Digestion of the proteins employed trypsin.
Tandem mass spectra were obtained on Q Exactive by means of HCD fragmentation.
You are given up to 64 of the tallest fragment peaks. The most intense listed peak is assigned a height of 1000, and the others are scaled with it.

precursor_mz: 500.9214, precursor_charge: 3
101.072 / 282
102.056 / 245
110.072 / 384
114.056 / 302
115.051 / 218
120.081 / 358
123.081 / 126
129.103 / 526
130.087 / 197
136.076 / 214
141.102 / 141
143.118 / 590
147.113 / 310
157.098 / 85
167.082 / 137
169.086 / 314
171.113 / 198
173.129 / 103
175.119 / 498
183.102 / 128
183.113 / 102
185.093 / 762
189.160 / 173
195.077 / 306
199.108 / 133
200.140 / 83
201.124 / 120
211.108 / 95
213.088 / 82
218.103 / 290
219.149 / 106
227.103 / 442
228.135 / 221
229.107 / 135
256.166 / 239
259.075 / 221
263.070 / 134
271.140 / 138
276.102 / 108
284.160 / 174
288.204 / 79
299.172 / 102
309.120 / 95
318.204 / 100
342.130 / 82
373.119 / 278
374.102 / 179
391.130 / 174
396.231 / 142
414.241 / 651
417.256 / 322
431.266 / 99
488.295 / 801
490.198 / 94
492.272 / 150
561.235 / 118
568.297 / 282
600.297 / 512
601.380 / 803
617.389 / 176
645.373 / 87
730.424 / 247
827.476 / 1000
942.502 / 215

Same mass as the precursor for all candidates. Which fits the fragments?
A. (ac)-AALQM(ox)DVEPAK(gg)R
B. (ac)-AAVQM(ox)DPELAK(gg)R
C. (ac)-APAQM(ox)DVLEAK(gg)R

Choose B, (ac)-AAVQM(ox)DPELAK(gg)R. The number of matched b and y ions is 5 for A, 11 for B and 6 for C.

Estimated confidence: confident
Annotation: 101.072 [Q immonium], 102.056 [E immonium], 114.056 [b1], 143.118 [internal-AV-CO], 157.098 [a2], 167.082 [b2-H2O], 171.113 [internal-AV], 175.119 [y1], 185.093 [b2], 199.108 [internal-PE-CO], 200.140 [internal-VQ-CO], 213.088 [internal-DP], 227.103 [internal-PE], 228.135 [internal-VQ], 256.166 [a3], 263.070 [internal-M(ox)D], 276.102 [internal-QM(ox)], 284.160 [b3], 299.172 [internal-AVQ], 342.130 [internal-DPE], 391.130 [internal-QM(ox)D], 414.241 [y6++], 417.256 [y2], 488.295 [y3], 490.198 [internal-VQM(ox)D], 600.297 [y9-H2O++], 601.380 [y4], 730.424 [y5], 827.476 [y6], 942.502 [y7]